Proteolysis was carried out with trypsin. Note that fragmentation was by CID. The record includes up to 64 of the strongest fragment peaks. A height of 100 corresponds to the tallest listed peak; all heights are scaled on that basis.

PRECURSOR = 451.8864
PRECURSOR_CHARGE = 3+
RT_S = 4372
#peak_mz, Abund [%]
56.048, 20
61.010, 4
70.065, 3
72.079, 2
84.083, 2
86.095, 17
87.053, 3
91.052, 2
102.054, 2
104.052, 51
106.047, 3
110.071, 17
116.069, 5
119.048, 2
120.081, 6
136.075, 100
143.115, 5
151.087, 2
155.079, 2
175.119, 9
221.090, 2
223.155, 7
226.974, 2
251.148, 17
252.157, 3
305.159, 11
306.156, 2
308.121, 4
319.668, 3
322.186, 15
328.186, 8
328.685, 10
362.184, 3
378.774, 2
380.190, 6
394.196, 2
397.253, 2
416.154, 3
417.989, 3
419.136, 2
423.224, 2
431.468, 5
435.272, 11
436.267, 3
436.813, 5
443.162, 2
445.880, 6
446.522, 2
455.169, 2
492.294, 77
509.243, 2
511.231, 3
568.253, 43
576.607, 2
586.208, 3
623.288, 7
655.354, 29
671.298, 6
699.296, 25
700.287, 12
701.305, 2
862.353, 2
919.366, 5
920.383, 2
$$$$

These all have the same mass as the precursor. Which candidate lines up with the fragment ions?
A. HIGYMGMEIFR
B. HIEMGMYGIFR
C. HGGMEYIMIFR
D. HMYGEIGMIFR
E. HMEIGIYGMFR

B fits best.

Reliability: 0.99
Ion assignments: imm Y 136.075, y4 492.294, imm M 104.052, b5 568.253, y5 655.354, b6 699.296, imm L/I 86.095, b2 251.148, imm H 110.071, y2 322.186, y3 435.272, y2-NH3 305.159, y1 175.119, y5++ 328.186, a2 223.155, imm F 120.081, b3 380.190, precursor-H2O+++ 445.880, a6 671.298, b8 919.366, b4 511.231, b3-H2O 362.184, y5-NH3++ 319.668, YG internal 221.090, b7 862.353, imm E 102.054